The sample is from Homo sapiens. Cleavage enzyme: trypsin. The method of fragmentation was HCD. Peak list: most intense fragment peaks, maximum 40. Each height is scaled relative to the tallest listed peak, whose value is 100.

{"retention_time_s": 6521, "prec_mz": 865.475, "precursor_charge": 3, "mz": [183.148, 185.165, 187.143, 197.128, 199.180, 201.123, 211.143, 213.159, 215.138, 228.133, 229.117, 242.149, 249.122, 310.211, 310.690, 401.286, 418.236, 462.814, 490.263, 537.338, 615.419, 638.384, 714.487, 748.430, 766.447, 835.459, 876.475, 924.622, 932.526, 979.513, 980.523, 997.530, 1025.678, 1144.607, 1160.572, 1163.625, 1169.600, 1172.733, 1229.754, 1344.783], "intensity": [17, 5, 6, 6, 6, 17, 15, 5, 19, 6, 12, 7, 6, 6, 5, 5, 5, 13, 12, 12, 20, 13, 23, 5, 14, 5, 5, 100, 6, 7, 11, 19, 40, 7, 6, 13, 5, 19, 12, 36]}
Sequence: [Carbamyl]-M[Oxidation]ILNLTQSSGFNGFTPLVTLLLR
Certainty: 90%
Mods: carbamylation on the N-terminus and oxidation on M1
Calculated monoisotopic mass: 2593.3938 Da
Intensity explained: 61%
Bonds covered: 7 of 22
Source protein: E3 ubiquitin-protein ligase HUWE1 (HUWE1, Q7Z6Z7)
Protein positions: 1803-1825
Neutral mass: 2593.403 Da
Residues the ladder does not order: M1-N12, P16-L17, T19-L20, L21-R23
What each peak is: PL-CO internal 183.148; LV-CO internal 185.165; LT-CO internal 187.143; LT-H2O internal 197.128; VT internal 201.123; PL internal 211.143; LV internal 213.159; LT internal 215.138; LN internal 228.133; FT internal 249.122; PLV internal 310.211; y3+ 401.286; y8++ 462.814; y5+ 615.419; y6+ 714.487; y8+ 924.622; y9+ 1025.678; y10+ 1172.733; y11+ 1229.754